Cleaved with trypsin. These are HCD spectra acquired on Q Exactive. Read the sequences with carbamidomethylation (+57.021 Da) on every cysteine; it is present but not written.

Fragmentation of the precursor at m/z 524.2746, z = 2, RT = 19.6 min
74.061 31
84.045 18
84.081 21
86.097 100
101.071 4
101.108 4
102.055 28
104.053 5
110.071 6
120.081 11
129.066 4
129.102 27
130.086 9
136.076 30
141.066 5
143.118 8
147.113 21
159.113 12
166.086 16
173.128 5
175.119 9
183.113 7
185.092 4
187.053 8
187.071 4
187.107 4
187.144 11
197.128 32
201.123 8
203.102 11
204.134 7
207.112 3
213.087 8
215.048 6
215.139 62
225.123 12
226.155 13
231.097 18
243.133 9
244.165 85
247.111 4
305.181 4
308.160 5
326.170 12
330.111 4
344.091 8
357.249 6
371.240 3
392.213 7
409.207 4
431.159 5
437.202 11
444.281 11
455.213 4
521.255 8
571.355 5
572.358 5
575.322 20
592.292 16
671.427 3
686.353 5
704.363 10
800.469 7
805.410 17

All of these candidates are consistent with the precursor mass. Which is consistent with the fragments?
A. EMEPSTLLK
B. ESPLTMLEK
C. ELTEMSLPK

C
Per candidate, the matched b and y ions number 1 for A, 1 for B and 8 for C.

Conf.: 99%
Matched peaks:
- imm T, 74.06
- imm E-H2O, 84.05
- imm K-NH3, 84.08
- imm L/I, 86.10
- imm K, 101.11
- a(1)+, 102.06
- imm M, 104.05
- y(1)-H2O+, 129.10
- y(1)-NH3+, 130.09
- y(1)+, 147.11
- int. SL-CO, 173.13
- int. SL-H2O, 183.11
- int. SL, 201.12
- int. TE-CO, 203.10
- int. TE-H2O, 213.09
- a(2)+, 215.14
- b(2)-H2O+, 225.12
- y(2)-H2O+, 226.16
- int. TE, 231.10
- b(2)+, 243.13
- y(2)+, 244.17
- b(3)-H2O+, 326.17
- y(3)+, 357.25
- y(4)+, 444.28
- b(4)-H2O+, 455.21
- y(5)+, 575.32
- y(6)-H2O+, 686.35
- y(6)+, 704.36
- y(7)+, 805.41